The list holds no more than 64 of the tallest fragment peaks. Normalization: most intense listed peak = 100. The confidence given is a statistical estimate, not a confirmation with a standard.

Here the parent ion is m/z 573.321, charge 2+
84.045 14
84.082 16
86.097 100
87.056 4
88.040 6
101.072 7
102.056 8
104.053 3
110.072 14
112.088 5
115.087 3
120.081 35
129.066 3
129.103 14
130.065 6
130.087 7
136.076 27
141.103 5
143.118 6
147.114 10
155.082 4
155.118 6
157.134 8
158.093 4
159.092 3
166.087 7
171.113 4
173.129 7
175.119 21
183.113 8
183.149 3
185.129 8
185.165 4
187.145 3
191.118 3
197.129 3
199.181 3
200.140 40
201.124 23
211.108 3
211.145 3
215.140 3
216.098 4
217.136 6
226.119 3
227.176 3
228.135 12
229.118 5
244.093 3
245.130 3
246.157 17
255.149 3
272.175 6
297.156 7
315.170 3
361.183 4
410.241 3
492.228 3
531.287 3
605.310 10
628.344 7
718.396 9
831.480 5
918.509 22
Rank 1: NISLIIMDAR
Reliability: 0.99
PTMs: none | Molecular formula: C49H88N14O15S | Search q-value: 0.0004 | From protein: Ubiquitin carboxyl-terminal hydrolase 8 (USP8, P40818) | Residues: 196-205 | Species: Homo sapiens | Residues whose order the peaks leave open: N1-I2
Explained peaks: 175.119 = y1, 246.157 = y2, 361.183 = y3, 492.228 = y4, 605.310 = y5, 718.396 = y6, 831.480 = y7, 918.509 = y8, 228.135 = b2, 315.170 = b3, 158.093 = y1-NH3, 211.108 = b2-NH3, 297.156 = b3-H2O, 410.241 = b4-H2O, 87.056 = a1, 200.140 = a2, 173.129 = internal IS-CO, 183.113 = internal IS-H2O, 199.181 = internal LI-CO, 201.124 = internal IS, 227.176 = internal LI, 86.097 = immonium L/I, 88.040 = immonium D, 104.053 = immonium M, 112.088 = immonium R-NH3

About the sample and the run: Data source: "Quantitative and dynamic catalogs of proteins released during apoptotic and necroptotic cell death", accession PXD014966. Species of origin: Homo sapiens. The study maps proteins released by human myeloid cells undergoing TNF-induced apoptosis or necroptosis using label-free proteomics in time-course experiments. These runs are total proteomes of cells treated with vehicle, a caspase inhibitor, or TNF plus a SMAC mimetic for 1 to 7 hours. Recorded for this sample: time: 3 h; method: label-free. Protein digestion was performed with trypsin. The method of fragmentation was HCD.